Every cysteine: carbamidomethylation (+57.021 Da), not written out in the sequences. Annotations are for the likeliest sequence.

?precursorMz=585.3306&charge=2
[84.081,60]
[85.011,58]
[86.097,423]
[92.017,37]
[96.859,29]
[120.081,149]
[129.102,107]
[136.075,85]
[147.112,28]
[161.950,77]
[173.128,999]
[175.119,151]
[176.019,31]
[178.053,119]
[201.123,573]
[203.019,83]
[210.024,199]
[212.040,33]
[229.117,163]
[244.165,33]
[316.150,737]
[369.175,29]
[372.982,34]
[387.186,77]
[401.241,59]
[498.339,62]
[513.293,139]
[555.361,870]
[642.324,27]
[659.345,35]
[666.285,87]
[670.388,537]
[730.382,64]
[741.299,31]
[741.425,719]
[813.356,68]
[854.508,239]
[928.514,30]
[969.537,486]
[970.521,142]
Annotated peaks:
y1	175.119
y4	498.339
y5	555.361
y6	670.388
y7	741.425
y8	854.508
y9	969.537
b2	201.123
b3	316.150
a2	173.128
int(LD)	229.117
immonium L/I	86.097
Candidate: SLDLADGPLLR, secure, 99%
Monoisotopic mass: 1168.6452 Da
Precursor mass error: +1.2 ppm
Intensity explained: 75%
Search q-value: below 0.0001
Species: Pseudomonas aeruginosa
Measured neutral mass: 1168.647 Da
Stretches of unproven order: S1-L2, P8-L10

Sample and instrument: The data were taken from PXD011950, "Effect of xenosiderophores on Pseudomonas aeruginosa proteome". Source species: Pseudomonas aeruginosa PAO1. Sample conditions: strain: PAO1; material: cell lysate; medium: iron-starvation medium. Proteins were subjected to digestion with trypsin. Mass spectrometer used: Q Exactive.